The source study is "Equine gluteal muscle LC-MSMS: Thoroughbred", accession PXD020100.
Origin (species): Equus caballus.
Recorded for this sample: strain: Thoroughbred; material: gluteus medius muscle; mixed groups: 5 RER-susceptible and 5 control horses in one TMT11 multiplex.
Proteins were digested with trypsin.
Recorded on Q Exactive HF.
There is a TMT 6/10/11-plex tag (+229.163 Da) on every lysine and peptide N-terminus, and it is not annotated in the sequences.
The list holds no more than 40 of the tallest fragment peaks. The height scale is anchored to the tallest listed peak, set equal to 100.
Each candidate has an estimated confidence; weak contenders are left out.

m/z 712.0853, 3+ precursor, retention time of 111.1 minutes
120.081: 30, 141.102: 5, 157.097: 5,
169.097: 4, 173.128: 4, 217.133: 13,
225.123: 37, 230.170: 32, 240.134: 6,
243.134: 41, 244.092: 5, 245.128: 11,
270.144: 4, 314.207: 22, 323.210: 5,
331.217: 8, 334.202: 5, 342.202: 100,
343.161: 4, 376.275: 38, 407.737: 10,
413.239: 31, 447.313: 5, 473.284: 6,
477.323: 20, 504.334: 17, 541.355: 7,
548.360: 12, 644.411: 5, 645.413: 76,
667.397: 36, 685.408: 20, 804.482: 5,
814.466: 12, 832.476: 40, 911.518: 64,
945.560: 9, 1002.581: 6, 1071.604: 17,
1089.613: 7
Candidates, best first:
  TPIGSFLGSLSSLPATK	almost certain
PTMs: only the fixed ones
Molecular formula: C92[13C]8H166N20[15N]2O28
Cleavages seen: 11 of 16
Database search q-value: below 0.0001
Protein's organism: Equus caballus
Precursor neutral mass: 2133.234 Da
Order not fixed by the main ion series: P2-I3, G4-S5, L10-L13
Peak assignments:
120.08,imm(F)
141.10,int. PA-CO
169.10,int. PA
230.17,cleaved tag
270.14,int. PAT
314.21,y4-H2O²⁺
323.21,y4²⁺
331.22,b1
376.28,y1
477.32,y2
541.36,b3
548.36,y3
645.41,y4
667.40,b5-H2O
685.41,b5
804.48,a6
814.47,b6-H2O
832.48,b6
945.56,b7
1002.58,b8
1071.60,b9-H2O
1089.61,b9